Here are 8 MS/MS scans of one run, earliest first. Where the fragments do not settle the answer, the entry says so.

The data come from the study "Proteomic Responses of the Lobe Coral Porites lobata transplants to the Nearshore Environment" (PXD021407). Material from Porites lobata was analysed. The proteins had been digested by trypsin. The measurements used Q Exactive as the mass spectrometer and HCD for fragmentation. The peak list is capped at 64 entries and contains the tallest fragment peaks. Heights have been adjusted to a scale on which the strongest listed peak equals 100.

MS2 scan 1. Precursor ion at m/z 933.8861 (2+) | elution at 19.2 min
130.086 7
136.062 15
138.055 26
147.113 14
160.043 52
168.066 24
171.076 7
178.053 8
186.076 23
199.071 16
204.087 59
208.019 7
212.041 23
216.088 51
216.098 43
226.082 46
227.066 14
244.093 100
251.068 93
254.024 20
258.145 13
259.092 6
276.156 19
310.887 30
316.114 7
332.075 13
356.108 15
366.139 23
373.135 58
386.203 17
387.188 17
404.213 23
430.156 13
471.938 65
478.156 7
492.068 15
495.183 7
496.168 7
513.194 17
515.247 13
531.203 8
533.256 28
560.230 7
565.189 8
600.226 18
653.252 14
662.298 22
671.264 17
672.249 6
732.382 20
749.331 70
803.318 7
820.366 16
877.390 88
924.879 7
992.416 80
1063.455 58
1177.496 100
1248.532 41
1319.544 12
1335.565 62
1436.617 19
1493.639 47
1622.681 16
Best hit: NEEGTSANADGASEEQEK selected as M+1 (prob. 99%)
Protein: Uncharacterized protein (PLOB_00004339, A0ABN8QBB1)
Explained peaks: 147.113 = y1 | 276.156 = y2 | 404.213 = y3 | 533.256 = y4 | 662.298 = y5 | 749.331 = y6 | 820.366 = y7 | 877.390 = y8 | 992.416 = y9 | 1063.455 = y10 | 1177.496 = y11 | 1248.532 = y12 | 1335.565 = y13 | 1436.617 = y14 | 1493.639 = y15 | 1622.681 = y16 | 244.093 = b2 | 373.135 = b3 | 430.156 = b4 | 531.203 = b5 | 803.318 = b8 | 130.086 = y1-NH3 | 258.145 = y2-H2O | 386.203 = y3-H2O | 387.188 = y3-NH3 | 515.247 = y4-H2O | 226.082 = b2-H2O | 227.066 = b2-NH3 | 356.108 = b3-NH3 | 513.194 = b5-H2O | 600.226 = b6-H2O | 671.264 = b7-H2O | 672.249 = b7-NH3 | 216.098 = a2 | 924.879 = p-NH3++ | 259.092 = int EE | 316.114 = int EEG

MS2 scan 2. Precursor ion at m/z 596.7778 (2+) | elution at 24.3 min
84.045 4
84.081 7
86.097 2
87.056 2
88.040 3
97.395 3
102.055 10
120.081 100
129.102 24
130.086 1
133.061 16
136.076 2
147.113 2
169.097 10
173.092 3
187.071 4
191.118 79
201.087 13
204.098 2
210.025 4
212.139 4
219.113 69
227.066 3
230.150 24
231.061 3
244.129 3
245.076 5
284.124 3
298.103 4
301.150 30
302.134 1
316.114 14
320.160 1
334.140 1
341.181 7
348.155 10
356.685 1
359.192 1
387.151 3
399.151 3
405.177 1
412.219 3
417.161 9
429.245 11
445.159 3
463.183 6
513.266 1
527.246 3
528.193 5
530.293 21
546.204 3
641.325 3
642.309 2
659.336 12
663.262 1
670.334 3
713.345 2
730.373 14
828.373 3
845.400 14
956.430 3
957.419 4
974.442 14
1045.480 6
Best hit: FAEDAETKPAN (prob. 99%)
Precursor error: +0.2 ppm
Protein: Phosphoglycerate kinase (PLOB_00032916, A0ABN8NYX7)
Explained peaks: 133.061 = y1 | 204.098 = y2 | 301.150 = y3 | 429.245 = y4 | 530.293 = y5 | 659.336 = y6 | 730.373 = y7 | 845.400 = y8 | 974.442 = y9 | 1045.480 = y10 | 219.113 = b2 | 348.155 = b3 | 463.183 = b4 | 663.262 = b6 | 187.071 = y2-NH3 | 284.124 = y3-NH3 | 412.219 = y4-NH3 | 513.266 = y5-NH3 | 641.325 = y6-H2O | 642.309 = y6-NH3 | 713.345 = y7-NH3 | 356.685 = y7-H2O++ | 828.373 = y8-NH3 | 956.430 = y9-H2O | 957.419 = y9-NH3 | 191.118 = a2 | 320.160 = a3 | 169.097 = int PA | 173.092 = int AE-CO | 201.087 = int AE | 212.139 = int TK-H2O | 227.066 = int ED-H2O | 230.150 = int TK | 245.076 = int ED | 298.103 = int AED-H2O | 302.134 = int AET | 316.114 = int AED | 341.181 = int ETK-H2O | 359.192 = int ETK | 387.151 = int AEDA | 417.161 = int DAET | 445.159 = int EDAE | 84.045 = immonium E-H2O | 84.081 = immonium K-NH3 | 87.056 = immonium N | 88.040 = immonium D | 102.055 = immonium E | 120.081 = immonium F

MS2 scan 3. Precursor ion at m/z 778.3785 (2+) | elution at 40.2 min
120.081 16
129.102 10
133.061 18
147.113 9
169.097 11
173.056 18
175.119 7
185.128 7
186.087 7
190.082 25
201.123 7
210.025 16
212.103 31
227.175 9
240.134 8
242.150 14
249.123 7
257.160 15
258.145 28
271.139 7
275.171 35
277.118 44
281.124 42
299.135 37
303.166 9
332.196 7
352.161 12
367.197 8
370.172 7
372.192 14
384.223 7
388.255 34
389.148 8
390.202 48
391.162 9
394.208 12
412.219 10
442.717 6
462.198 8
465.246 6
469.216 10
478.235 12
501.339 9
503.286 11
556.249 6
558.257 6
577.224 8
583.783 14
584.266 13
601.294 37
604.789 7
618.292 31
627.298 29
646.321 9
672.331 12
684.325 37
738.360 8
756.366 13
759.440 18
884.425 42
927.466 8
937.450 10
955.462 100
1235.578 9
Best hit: PAYHSSLQAPNSIGN (prob. 99%)
Precursor error: -0.1 ppm
Protein: Actin-related protein 2/3 complex subunit 3 (PLOB_00011272, A0ABN8NBY6)
Explained peaks: 133.061 = y1 | 190.082 = y2 | 303.166 = y3 | 390.202 = y4 | 601.294 = y6 | 672.331 = y7 | 169.097 = b2 | 469.216 = b4 | 556.249 = b5 | 756.366 = b7 | 884.425 = b8 | 442.717 = b8++ | 955.462 = b9 | 478.235 = b9++ | 583.783 = b11++ | 627.298 = b12++ | 173.056 = y2-NH3 | 584.266 = y6-NH3 | 738.360 = b7-H2O | 937.450 = b9-H2O | 1235.578 = b12-H2O | 618.292 = b12-H2O++ | 927.466 = a9 | 201.123 = int SL | 212.103 = int PN | 240.134 = int SIG-H2O | 242.150 = int LQ | 258.145 = int SIG | 281.124 = int PNS-H2O | 299.135 = int PNS | 370.172 = int APNS | 412.219 = int PNSI

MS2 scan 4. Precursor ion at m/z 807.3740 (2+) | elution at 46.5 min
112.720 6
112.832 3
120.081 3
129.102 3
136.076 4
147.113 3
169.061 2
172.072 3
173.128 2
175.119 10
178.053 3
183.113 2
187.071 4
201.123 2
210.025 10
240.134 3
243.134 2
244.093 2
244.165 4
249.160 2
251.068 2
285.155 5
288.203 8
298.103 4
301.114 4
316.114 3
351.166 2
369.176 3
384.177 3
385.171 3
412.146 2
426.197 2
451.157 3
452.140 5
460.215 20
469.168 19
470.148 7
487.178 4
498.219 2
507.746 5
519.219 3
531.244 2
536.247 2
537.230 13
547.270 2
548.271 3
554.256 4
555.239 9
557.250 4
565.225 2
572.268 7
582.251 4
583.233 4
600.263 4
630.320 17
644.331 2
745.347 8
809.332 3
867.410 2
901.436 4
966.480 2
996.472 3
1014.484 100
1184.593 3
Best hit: EGENGIP[+15.9949]GVDGLP[+15.9949]GDR (prob. 75%)
Explained peaks: 175.119 = y1 | 460.215 = y4 | 630.320 = y6 | 745.347 = y7 | 901.436 = y9 | 1014.484 = y10 | 507.746 = y10++ | 1184.593 = y12 | 187.071 = b2 | 316.114 = b3 | 487.178 = b5 | 600.263 = b6 | 996.472 = y10-H2O | 169.061 = b2-H2O | 298.103 = b3-H2O | 412.146 = b4-H2O | 469.168 = b5-H2O | 470.148 = b5-NH3 | 582.251 = b6-H2O | 583.233 = b6-NH3 | 572.268 = a6 | 172.072 = int NG | 244.093 = int EN | 285.155 = int NGI | 301.114 = int GEN | 385.171 = int P[+15.9949]GVD

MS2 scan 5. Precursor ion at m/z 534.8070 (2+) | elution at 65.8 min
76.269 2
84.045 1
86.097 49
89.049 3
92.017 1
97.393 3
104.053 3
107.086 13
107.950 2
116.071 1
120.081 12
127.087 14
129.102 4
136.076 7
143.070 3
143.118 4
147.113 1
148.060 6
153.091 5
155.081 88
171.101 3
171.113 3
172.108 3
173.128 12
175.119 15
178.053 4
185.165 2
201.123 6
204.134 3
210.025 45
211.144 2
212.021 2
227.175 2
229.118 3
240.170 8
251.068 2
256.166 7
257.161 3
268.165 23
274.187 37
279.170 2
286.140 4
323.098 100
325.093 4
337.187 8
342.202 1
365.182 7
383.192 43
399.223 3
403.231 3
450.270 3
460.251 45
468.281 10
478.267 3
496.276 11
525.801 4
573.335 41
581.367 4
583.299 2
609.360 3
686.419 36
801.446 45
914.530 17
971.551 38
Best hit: PGLDLLGEVR (prob. 99%)
Precursor error: +1.8 ppm
Protein: Rab GDP dissociation inhibitor (PLOB_00019207, A0ABN8RGQ6)
Explained peaks: 175.119 = y1 | 274.187 = y2 | 403.231 = y3 | 460.251 = y4 | 573.335 = y5 | 686.419 = y6 | 801.446 = y7 | 914.530 = y8 | 971.551 = y9 | 155.081 = b2 | 268.165 = b3 | 383.192 = b4 | 496.276 = b5 | 609.360 = b6 | 257.161 = y2-NH3 | 365.182 = b4-H2O | 478.267 = b5-H2O | 127.087 = a2 | 240.170 = a3 | 468.281 = a5 | 581.367 = a6 | 525.801 = p-H2O++ | 143.118 = int GL-CO | 171.113 = int GL | 201.123 = int LD-CO | 227.175 = int LL | 229.118 = int LD | 286.140 = int GLD | 342.202 = int LDL | 399.223 = int GLDL | 84.045 = immonium E-H2O | 86.097 = immonium L/I

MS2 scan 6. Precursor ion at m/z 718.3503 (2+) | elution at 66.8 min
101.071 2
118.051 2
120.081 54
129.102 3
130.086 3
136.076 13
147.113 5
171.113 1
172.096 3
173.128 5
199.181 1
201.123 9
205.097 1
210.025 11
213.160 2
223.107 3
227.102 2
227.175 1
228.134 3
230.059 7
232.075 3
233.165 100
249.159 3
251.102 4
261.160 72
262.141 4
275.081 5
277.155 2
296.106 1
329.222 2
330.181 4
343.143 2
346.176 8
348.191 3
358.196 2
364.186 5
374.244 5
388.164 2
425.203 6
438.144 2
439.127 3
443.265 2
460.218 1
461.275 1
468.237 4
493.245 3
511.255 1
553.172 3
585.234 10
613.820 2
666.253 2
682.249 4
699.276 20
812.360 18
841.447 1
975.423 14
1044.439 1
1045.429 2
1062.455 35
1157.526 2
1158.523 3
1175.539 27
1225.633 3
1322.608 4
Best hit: IFLSYINC[+57.0215]YDK (prob. 99%)
Precursor error: +0.5 ppm
Explained peaks: 147.113 = y1 | 262.141 = y2 | 425.203 = y3 | 585.234 = y4 | 699.276 = y5 | 812.360 = y6 | 975.423 = y7 | 1062.455 = y8 | 1175.539 = y9 | 1322.608 = y10 | 261.160 = b2 | 374.244 = b3 | 461.275 = b4 | 129.102 = y1-H2O | 130.086 = y1-NH3 | 682.249 = y5-NH3 | 1044.439 = y8-H2O | 1045.429 = y8-NH3 | 1158.523 = y9-NH3 | 443.265 = b4-H2O | 1157.526 = b9-NH3 | 233.165 = a2 | 173.128 = int LS-CO | 201.123 = int LS | 223.107 = int SY-CO | 228.134 = int IN | 249.159 = int YI-CO | 251.102 = int SY | 275.081 = int NC[+57.0215] | 277.155 = int YI | 330.181 = int FLS-H2O | 346.176 = int LSY-H2O | 348.191 = int FLS | 364.186 = int LSY | 388.164 = int INC[+57.0215] | 438.144 = int NC[+57.0215]Y | 439.127 = int C[+57.0215]YD | 511.255 = int FLSY | 553.172 = int NC[+57.0215]YD | 120.081 = immonium F | 136.076 = immonium Y

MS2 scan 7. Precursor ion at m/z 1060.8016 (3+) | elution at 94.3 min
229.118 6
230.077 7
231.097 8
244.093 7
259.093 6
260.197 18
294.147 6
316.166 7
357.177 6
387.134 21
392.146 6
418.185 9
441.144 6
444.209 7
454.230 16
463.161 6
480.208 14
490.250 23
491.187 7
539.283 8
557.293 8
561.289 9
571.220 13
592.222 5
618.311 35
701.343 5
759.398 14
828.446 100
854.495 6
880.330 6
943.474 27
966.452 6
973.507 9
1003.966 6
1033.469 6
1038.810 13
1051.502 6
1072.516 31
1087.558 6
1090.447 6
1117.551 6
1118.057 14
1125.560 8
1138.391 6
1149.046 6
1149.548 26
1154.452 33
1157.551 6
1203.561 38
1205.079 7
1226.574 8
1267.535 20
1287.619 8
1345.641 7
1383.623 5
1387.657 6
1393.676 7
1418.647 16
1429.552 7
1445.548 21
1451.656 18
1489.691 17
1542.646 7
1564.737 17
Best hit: SGNGM[+15.9949]VEYAEFEDLMASQMEDPLGADDLK selected as M+2 (prob. 80%); or SGNGMVEYAEFEDLM[+15.9949]ASQMEDPLGADDLK selected as M+2 (prob. 10%)
Protein: EF-hand domain-containing protein (PLOB_00004413, A0ABN8QCI7)
Explained peaks (best match): 260.197 = y2 | 490.250 = y4 | 561.289 = y5 | 618.311 = y6 | 828.446 = y8 | 943.474 = y9 | 1072.516 = y10 | 1203.561 = y11 | 1418.647 = y13 | 1489.691 = y14 | 463.161 = b5 | 1445.548 = b13 | 229.118 = int VE | 244.093 = int GAD | 357.177 = int LGAD | 392.146 = int FED | 454.230 = int PLGAD

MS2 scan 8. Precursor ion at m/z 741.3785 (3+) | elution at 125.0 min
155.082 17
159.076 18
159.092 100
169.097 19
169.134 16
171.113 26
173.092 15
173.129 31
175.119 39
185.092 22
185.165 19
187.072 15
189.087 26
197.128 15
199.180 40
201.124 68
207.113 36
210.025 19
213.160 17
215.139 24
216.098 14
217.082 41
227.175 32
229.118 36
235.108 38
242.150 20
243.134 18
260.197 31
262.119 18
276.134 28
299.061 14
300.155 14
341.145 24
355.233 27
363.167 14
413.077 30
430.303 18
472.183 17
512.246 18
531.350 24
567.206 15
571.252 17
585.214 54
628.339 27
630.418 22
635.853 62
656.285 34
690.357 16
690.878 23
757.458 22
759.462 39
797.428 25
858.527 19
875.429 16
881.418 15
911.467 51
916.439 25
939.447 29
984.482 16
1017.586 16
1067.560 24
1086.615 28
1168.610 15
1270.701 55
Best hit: SEWSVSFQPSGGNVEVTGILK selected as M+1 (prob. 99%)
Protein: F-actin-capping protein subunit alpha (PLOB_00029672, A0ABN8S083)
Explained peaks: 260.197 = y2 | 430.303 = y4 | 531.350 = y5 | 630.418 = y6 | 759.462 = y7 | 858.527 = y8 | 1086.615 = y11 | 1270.701 = y13 | 635.853 = y13++ | 217.082 = b2 | 690.878 = y14-H2O++ | 472.183 = b4-H2O | 571.252 = b5-H2O | 189.087 = a2 | 363.167 = int SFQ | 512.246 = int PSGGNV | 159.092 = immonium W